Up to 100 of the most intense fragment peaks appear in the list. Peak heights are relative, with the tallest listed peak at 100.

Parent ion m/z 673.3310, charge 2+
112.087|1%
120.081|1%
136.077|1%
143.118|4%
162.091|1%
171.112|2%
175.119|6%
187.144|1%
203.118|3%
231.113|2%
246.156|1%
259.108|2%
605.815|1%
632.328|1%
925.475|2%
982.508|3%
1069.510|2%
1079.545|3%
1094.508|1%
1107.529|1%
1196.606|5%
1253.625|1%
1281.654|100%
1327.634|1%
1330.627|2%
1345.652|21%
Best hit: no reliable match
Neutral mass: 1344.647 Da

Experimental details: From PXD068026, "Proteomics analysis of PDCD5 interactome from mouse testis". The sample derives from Mus musculus. Sample details: material: testis; genotype: wild type; extract: PDCD5 immunoprecipitate. Digested with trypsin. MS instrument: Q Exactive Plus. Multiply charged fragments may be listed at their singly charged m/z, since the data were charge-deconvoluted.